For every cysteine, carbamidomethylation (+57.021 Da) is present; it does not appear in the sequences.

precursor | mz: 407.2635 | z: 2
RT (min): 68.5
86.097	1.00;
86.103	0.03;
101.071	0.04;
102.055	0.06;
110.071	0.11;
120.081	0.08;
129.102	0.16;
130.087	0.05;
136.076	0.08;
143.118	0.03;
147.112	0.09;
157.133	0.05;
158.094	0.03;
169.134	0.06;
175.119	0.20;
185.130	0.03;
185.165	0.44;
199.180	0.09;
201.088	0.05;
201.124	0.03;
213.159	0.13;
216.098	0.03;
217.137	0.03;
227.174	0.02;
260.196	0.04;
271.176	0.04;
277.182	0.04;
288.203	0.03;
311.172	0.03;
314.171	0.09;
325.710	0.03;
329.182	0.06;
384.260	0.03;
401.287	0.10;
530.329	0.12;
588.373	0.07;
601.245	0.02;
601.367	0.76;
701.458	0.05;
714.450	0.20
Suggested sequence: VLAELLR
Estimated confidence: firm
Molecular formula: C37H68N10O10
Calculated monoisotopic mass: 812.5120 Da
Error: +0.6 ppm
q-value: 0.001
Source protein: Sulfite reductase, beta subunit (Hemoprotein with two 4Fe-4S domains) (cysI, Q1LJI7)
Order not fixed by the main ion series: none
What each peak is:
* 86.097 = immonium L/I
* 102.055 = immonium E
* 157.133 = LA-CO internal
* 158.094 = y1-NH3+
* 175.119 = y1+
* 185.130 = LA internal
* 185.165 = a2+
* 199.180 = LL-CO internal
* 201.088 = AE internal
* 213.159 = b2+
* 227.174 = LL internal
* 271.176 = y2-NH3+
* 288.203 = y2+
* 314.171 = LAE internal
* 384.260 = y3-NH3+
* 401.287 = y3+
* 530.329 = y4+
* 601.367 = y5+
* 714.450 = y6+

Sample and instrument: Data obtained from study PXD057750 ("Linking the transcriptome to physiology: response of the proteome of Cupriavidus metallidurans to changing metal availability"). The sample material stems from Cupriavidus metallidurans CH34. Conditions of this sample: medium: Tris-buffered mineral salt medium with sodium gluconate. Protease: trypsin. The measurements used Orbitrap Exploris 480 as the mass spectrometer and HCD for fragmentation.